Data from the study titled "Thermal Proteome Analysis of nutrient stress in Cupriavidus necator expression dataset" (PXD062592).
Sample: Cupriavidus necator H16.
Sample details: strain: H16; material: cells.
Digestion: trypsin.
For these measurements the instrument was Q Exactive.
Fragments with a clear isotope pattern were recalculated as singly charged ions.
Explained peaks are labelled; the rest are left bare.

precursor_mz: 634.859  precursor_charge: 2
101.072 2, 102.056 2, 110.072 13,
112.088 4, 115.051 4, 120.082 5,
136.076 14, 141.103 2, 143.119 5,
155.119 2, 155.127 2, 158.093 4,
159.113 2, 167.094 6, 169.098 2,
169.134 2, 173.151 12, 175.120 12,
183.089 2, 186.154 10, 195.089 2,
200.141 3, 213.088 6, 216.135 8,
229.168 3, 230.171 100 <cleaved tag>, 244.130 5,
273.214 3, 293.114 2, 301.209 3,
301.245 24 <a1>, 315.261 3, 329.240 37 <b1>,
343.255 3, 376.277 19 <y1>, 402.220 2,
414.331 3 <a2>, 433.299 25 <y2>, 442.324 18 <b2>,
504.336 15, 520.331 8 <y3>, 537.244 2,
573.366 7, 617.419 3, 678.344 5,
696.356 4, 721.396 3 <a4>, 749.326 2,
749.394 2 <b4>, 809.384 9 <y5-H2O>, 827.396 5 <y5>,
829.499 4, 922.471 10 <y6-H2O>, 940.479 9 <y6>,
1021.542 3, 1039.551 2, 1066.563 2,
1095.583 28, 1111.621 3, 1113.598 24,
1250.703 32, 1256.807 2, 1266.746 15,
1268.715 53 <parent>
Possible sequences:
  [+229.1629]-VIM[+15.9949]C[+57.0215]SGK[+229.1629]	98%
Modifications: a TMT 6/10/11-plex tag on the N-terminus, oxidation on M3, carbamidomethylation on C4 and a TMT 6/10/11-plex tag on K7
Chemical formula: C48[13C]8H99N11[15N]2O15S2
Theoretical neutral mass: 1267.7034 Da
Backbone bonds with an ion: 5 of 6
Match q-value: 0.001
Protein match: 2-oxoglutarate dehydrogenase E1 component (odhA, Q59106)
Residues: 827-833
Species: Cupriavidus necator
Measured neutral mass: 1267.703 Da
Stretches of unproven order: M3-C4